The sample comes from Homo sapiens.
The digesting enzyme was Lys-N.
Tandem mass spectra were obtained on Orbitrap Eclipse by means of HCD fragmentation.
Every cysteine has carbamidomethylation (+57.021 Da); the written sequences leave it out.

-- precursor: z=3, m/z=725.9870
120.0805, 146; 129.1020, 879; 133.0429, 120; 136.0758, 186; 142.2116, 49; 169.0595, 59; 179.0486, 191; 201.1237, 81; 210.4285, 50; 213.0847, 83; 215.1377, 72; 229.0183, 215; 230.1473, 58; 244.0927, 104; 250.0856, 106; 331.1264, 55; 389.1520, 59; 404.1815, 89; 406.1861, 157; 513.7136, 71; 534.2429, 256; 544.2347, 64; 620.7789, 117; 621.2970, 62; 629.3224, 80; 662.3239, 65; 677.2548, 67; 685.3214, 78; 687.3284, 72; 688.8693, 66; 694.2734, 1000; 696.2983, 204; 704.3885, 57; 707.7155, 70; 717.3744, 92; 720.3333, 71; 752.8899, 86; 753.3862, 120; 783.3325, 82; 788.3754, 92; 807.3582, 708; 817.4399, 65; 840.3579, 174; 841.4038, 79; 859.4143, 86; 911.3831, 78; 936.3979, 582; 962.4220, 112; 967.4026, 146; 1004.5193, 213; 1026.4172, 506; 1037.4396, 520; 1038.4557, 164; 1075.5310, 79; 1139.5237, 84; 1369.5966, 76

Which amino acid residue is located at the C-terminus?
Cysteine (C).

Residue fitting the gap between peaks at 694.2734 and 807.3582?
The two peaks differ by 113.0848; this matches leucine or isoleucine (L/I), residue mass 113.0841.

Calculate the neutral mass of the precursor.
2174.939 Da = 3 × (m/z − 1.00728).

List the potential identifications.
KM(ox)TN(deam)GFSGADLTEICQRAC
Confidence: 95%
Competing matches: none

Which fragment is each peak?
179.0486 is y1, 250.0856 is y2, 406.1861 is y3, 534.2429 is y4, 694.2734 is y5, 807.3582 is y6, 404.1815 is y6++, 936.3979 is y7, 1037.4396 is y8, 696.2983 is b6, 783.3325 is b7, 840.3579 is b8, 911.3831 is b9, 1026.4172 is b10, 513.7136 is b10++, 620.7789 is b12++, 1369.5966 is b13, 677.2548 is y5-NH3, 962.4220 is b10-CH4SO, 215.1377 is internal LT, 244.0927 is internal GAD, 331.1264 is internal SGAD, 120.0805 is imm. F, 133.0429 is imm. C(cam)